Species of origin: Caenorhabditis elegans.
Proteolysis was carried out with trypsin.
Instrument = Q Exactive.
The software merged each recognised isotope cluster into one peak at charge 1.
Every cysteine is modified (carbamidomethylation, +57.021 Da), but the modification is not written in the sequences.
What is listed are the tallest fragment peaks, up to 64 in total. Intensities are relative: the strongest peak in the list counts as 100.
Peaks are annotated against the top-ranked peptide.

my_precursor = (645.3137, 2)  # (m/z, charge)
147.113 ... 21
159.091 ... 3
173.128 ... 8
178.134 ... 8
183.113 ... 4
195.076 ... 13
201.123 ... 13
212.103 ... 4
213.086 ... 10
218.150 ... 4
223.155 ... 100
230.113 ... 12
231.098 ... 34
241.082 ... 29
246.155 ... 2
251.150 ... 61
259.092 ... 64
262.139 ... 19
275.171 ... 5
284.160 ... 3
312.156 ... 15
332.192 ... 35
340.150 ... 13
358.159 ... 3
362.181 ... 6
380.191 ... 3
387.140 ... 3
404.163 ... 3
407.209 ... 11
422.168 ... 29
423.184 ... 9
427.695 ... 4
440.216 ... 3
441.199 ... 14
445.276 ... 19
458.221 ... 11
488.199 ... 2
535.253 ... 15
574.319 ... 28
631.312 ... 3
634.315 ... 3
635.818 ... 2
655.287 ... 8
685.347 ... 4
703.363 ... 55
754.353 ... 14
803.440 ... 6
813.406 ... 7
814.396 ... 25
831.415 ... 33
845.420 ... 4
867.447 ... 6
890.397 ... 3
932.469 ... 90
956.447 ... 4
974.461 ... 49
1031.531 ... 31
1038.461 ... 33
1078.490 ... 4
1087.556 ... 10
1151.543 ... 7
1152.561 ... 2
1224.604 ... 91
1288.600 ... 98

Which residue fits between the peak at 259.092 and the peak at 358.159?
The difference is 99.067, which corresponds to valine (V), residue mass 99.068.

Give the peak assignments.
y1 +K 147.113
y2 +A 218.150
y3 +G 275.171
y4 +G 332.192
y5 +L 445.276
y6 +E 574.319
y7 +E 703.363
y8 +Q 831.415
y9 +T 932.469
y10 +V 1031.531
b2 +EE 259.092
b3 +V 358.159
y2-NH3 201.123
y7-H2O 685.347
y8-H2O 813.406
y8-NH3 814.396
y8-H2O++ 407.209
y9-NH3++ 458.221
b2-H2O 241.082
b3-H2O 340.150
b4-H2O 441.199
a2 231.098
int(TQ-H2O) 212.103
int(TQ) 230.113
int(TQEE) 488.199

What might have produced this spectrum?
  EEVTQEELGGAK, probability 0.99

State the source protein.
Propionyl-CoA carboxylase beta chain, mitochondrial (pccb-1, Q20676), residues 233 to 244.

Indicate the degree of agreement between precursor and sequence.
The calculated m/z equals 645.3146; accordingly, the error equals -1.4 ppm.